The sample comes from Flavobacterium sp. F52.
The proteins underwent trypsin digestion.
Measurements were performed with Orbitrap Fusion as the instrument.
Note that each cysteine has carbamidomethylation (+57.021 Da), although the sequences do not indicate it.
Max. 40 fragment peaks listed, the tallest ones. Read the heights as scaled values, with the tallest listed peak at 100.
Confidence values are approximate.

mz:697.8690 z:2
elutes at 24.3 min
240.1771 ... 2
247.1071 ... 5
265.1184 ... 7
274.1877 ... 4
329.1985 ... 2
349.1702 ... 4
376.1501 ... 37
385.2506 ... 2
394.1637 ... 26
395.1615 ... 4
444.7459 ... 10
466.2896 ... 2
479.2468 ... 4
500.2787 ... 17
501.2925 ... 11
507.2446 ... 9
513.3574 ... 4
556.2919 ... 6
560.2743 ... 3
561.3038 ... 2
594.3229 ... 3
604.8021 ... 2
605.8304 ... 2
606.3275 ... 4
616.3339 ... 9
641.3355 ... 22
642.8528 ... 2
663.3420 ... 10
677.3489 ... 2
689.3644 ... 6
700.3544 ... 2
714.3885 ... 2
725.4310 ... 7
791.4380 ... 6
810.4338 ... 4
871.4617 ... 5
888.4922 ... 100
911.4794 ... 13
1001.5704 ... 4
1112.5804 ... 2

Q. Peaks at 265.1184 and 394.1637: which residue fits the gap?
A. Gap of 129.0453 observed, consistent with residue mass 129.0426 for glutamate (E).

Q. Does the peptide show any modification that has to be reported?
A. No.

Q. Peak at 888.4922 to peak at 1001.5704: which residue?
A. The gap amounts to 113.0782; the matching residue is leucine or isoleucine (L/I) at residue mass 113.0841.

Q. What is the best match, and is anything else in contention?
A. YTEIPKYPEVR
Estimated confidence: firm

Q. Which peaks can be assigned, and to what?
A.
888.49 → y7+
376.15 → b3-H2O+
394.16 → b3+
500.28 → y4+
501.29 → y8++
444.75 → y7++
663.34 → y5+
507.24 → b4+
616.33 → y10++
265.12 → b2+
689.36 → precursor-NH3++
791.44 → y6+
247.11 → b2-H2O+
871.46 → y7-NH3+
479.25 → a4+
1001.57 → y8+
274.19 → y2+
714.39 → b6-H2O+